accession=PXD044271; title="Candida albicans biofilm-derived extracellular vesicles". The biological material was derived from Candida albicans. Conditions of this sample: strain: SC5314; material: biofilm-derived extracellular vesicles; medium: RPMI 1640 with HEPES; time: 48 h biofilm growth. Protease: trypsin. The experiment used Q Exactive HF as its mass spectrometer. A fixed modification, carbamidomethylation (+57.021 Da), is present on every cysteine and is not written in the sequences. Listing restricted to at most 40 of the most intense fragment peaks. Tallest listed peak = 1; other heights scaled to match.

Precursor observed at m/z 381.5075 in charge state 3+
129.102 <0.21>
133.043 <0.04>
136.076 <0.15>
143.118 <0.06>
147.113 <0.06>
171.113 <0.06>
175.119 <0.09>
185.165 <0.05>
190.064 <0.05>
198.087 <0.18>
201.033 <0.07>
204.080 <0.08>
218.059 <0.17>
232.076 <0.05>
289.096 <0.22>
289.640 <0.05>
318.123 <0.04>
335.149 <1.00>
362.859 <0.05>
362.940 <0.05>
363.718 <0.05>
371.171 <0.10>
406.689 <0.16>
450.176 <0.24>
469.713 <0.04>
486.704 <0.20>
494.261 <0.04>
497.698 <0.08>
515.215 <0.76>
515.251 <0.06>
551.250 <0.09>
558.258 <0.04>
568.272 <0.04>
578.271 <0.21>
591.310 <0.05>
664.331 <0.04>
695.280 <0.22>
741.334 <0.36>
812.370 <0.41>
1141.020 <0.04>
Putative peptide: LGCAYKDCR
Chance of being right: 0.99
Other possibilities: none
PTMs: only the fixed ones
Calculated mass: 1141.5008 Da
Backbone bonds with an ion: 8 of 8
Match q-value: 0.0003
Residues whose order the peaks leave open: none
Matched peaks:
immonium C(cam): 133.043
immonium Y: 136.076
a2: 143.118
b2: 171.113
y1: 175.119
int. GC-CO: 190.064
int. CA-CO: 204.080
int. GC: 218.059
int. CA: 232.076
int. GCA: 289.096
y4²⁺: 289.640
y2-NH3: 318.123
y2: 335.149
y5²⁺: 371.171
y6²⁺: 406.689
y3: 450.176
y7²⁺: 486.704
y8²⁺: 515.215
y4: 578.271
y5: 741.334
y6: 812.370